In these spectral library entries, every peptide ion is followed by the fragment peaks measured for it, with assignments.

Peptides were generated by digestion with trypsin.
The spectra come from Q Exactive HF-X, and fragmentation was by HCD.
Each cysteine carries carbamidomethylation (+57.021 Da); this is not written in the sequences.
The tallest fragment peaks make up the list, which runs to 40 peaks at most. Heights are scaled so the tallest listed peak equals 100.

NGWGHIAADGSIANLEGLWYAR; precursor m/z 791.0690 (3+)
(120.083, 18)
(129.104, 14)
(159.094, 16) = immonium W
(175.122, 18) = y1
(186.090, 13) = internal-AN
(200.142, 10)
(240.137, 11)
(246.159, 17) = y2
(361.193, 12)
(409.225, 29) = y3
(524.740, 32) = b11-H2O++
(533.745, 18) = b11++
(581.283, 20) = b12-H2O++
(590.290, 9) = b12++
(595.307, 46) = y4
(625.807, 11) = b13++
(665.324, 16) = b6
(682.828, 9) = b14++
(708.389, 15) = y5
(736.364, 12) = b7
(739.373, 18) = b15++
(765.414, 100) = y6
(767.382, 17)
(807.401, 11) = b8
(880.465, 15)
(894.458, 96) = y7
(922.429, 11) = b9
(979.451, 10) = b10
(1007.544, 27) = y8
(1027.527, 34)
(1028.514, 11)
(1048.473, 49) = b11-H2O
(1066.483, 46) = b11
(1104.566, 11) = y9-NH3
(1121.589, 47) = y9
(1161.557, 10) = b12-H2O
(1175.602, 13) = y10-NH3
(1179.571, 9) = b12
(1192.626, 28) = y10
(1250.602, 10) = b13
Chance of being right: 99%

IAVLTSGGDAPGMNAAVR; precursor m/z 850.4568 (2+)
(129.104, 12)
(136.078, 12)
(157.136, 9) = a2
(171.115, 6) = internal-AV
(175.122, 15) = y1
(185.131, 62) = b2
(185.167, 7) = internal-VL-CO
(213.163, 9) = internal-VL
(215.142, 10) = internal-LT
(226.158, 10)
(239.178, 21)
(274.191, 6) = y2
(284.200, 100) = b3
(296.200, 7) = internal-VLT-H2O
(314.212, 7) = internal-VLT
(345.230, 6) = y3
(367.239, 17)
(369.291, 13) = a4
(385.250, 13) = internal-AVLT
(397.286, 14) = b4
(399.265, 10)
(454.268, 9)
(480.325, 9) = b5-H2O
(498.337, 8) = b5
(530.312, 10) = y5
(552.298, 7)
(567.356, 6) = b6-H2O
(718.376, 8) = y7
(736.397, 20)
(737.416, 14)
(815.430, 100) = y8
(886.468, 52) = y9
(1001.497, 12) = y10
(1058.519, 24) = y11
(1103.586, 6)
(1115.542, 52) = y12
(1202.574, 67) = y13
(1248.682, 6)
(1303.624, 64) = y14
(1416.711, 15) = y15
Chance of being right: 99%

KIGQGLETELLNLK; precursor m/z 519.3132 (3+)
(102.057, 52) = immonium E
(120.083, 43)
(129.104, 92) = y1-H2O
(130.088, 14) = y1-NH3
(143.120, 13) = internal-IG-CO
(147.115, 27) = y1
(171.115, 11) = internal-IG
(186.091, 13) = internal-GQ
(187.147, 20)
(200.142, 12) = internal-LN-CO
(203.105, 22) = internal-ET-CO
(203.124, 24)
(213.090, 15) = internal-ET-H2O
(228.137, 21) = internal-LN
(231.100, 33) = internal-ET
(243.112, 11) = internal-GQG
(249.127, 28)
(260.200, 29) = y2
(277.122, 19)
(285.196, 29)
(341.224, 22) = internal-LLN
(356.195, 19) = internal-IGQG
(357.219, 17) = y3-NH3
(374.245, 57) = y3
(467.273, 13) = b5-NH3
(484.294, 53) = b5
(487.330, 81) = y4
(569.387, 13) = a6
(571.331, 20)
(597.381, 47) = b6
(600.416, 100) = y5
(711.450, 11) = y6-H2O
(726.424, 31) = b7
(729.460, 44) = y6
(762.461, 30)
(827.473, 12) = b8
(830.510, 54) = y7
(941.538, 20) = y8-H2O
(956.515, 15) = b9
(959.551, 19) = y8
Chance of being right: 99%

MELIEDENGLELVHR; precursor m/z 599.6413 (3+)
(104.055, 37) = immonium M
(110.073, 60) = immonium H
(120.083, 16)
(129.104, 45)
(130.088, 30)
(136.078, 80)
(147.115, 44)
(175.121, 24) = y1
(183.115, 35)
(188.077, 22)
(199.183, 35)
(201.126, 57)
(218.153, 40)
(227.179, 16)
(229.121, 58)
(233.099, 53) = a2
(237.138, 23)
(243.137, 17)
(249.163, 26)
(251.106, 31)
(261.094, 83) = b2
(266.128, 19)
(277.159, 19)
(279.101, 40)
(312.182, 29) = y2
(374.178, 32) = b3
(392.187, 36)
(403.726, 17)
(404.220, 20)
(411.251, 22) = y3
(428.293, 100)
(524.338, 25) = y4
(559.336, 31)
(653.382, 37) = y5
(696.404, 32)
(823.492, 21) = y7
(824.464, 17)
(897.937, 20)
(939.484, 26)
(1109.590, 19)
Chance of being right: 99%